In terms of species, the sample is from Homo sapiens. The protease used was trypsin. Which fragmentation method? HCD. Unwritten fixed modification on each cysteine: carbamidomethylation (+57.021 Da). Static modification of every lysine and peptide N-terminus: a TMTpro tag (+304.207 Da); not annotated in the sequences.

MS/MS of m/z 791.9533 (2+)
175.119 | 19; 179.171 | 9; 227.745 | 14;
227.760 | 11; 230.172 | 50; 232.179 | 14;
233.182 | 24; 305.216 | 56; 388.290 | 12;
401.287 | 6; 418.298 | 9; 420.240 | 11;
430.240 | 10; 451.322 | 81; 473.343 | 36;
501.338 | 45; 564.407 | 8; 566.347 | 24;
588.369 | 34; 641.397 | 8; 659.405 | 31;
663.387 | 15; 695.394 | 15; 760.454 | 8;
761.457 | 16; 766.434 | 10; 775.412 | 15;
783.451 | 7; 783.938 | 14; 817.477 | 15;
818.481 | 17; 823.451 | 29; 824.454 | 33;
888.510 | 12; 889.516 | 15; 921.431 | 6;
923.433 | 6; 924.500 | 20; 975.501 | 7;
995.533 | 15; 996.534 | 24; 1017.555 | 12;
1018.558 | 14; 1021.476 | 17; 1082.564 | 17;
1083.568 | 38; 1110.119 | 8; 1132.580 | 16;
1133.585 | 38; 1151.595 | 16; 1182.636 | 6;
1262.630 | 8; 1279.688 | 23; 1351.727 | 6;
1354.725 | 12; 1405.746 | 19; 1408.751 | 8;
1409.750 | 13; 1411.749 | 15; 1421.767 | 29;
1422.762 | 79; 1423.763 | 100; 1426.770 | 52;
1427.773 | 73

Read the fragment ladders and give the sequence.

The precursor at m/z 791.9533 with charge 2+ has a neutral mass of 1581.892 Da.

For the y series, read from the C-terminus and start from water plus a proton (19.018):
y1 451.322: +432.304 = K(+304.21)
y2 566.347: +115.025 = D
y3 695.394: +129.047 = E
y4 766.434: +71.040 = A
y5 823.451: +57.017 = G
y6 924.500: +101.049 = T
y7 995.533: +71.033 = A
y8 1082.564: +87.031 = S
From the final y ion to the whole peptide (MH+): 500.34 = possibly P + V, after taking off the terminal +304.21 (order not shown)

Here is the b series, read from the N-terminus and starting from a proton (1.007):
b2 501.338: +500.331 = possibly P + V, after taking off the terminal +304.21 (order not shown)
b3 588.369: +87.031 = S
b4 659.405: +71.036 = A
b5 760.454: +101.049 = T
b6 817.477: +57.023 = G
b7 888.510: +71.033 = A
b8 1017.555: +129.045 = E
b9 1132.580: +115.025 = D
Subtracting water and the last b ion from MH+: 432.31 = K(+304.21)

These singly charged ions give only part of the sequence: (500.331 Da)SATGAEDK.

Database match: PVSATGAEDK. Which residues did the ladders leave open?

Gap 500.331 -> (tmtpro)-PV (500.328)
Calculated mass 1581.886 Da; observed 1581.892 Da.

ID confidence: firm, 99%
Interpreted peaks: 305.216 = whole tag | 451.322 = y1 | 473.343 = a2 | 501.338 = b2 | 566.347 = y2 | 588.369 = b3 | 641.397 = b4-H2O | 659.405 = b4 | 695.394 = y3 | 760.454 = b5 | 766.434 = y4 | 783.451 = precursor-NH3++ | 817.477 = b6 | 823.451 = y5 | 888.510 = b7 | 924.500 = y6 | 995.533 = y7 | 1017.555 = b8 | 1018.558 = b8 M+1 | 1082.564 = y8 | 1132.580 = b9